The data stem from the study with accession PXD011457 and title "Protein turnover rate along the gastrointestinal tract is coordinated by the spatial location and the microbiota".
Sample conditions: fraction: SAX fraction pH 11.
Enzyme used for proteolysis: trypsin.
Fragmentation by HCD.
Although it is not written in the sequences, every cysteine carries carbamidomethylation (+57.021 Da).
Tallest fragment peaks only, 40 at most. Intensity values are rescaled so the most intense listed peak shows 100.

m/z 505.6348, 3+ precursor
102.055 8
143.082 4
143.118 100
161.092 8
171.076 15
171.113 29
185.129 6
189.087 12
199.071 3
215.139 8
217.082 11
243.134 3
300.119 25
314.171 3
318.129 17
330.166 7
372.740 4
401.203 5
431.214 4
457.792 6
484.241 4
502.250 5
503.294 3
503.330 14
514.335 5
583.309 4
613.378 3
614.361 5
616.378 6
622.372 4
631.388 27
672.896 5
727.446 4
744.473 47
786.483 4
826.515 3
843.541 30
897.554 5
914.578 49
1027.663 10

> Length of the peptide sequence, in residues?
A total of 14 residues.

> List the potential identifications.
AVTSEIAVLQSRLK
How sure: 99%
Other possibilities: none close

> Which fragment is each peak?
143.118: a2
914.578: y8
744.473: y6
843.541: y7
171.113: b2
631.388: y5
300.119: internal TSE-18
318.129: internal TSE
171.076: internal TS-18
503.330: y4
189.087: internal TS
217.082: internal SE
1027.663: y9
102.055: imm E
161.092: internal TS-28
215.139: internal EI-28
330.166: internal SEI
185.129: internal IA
457.792: y8^2+
672.896: y12^2+
514.335: y9^2+
897.554: y8-17
401.203: internal SEIA
614.361: y5-17
372.740: y6^2+
727.446: y6-17
622.372: y11^2+
431.214: internal TSEI
583.309: b6-18
199.071: internal SE-18
243.134: internal EI
613.378: y5-18
314.171: internal EIA
826.515: y7-17

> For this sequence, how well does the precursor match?
A theoretical m/z of 505.6349 puts the error at -0.1 ppm.

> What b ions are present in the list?
b2.

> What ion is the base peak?
The peak at m/z 143.118 is the ion a2, which here means the first 2 residues (AV), charge 1+, minus CO.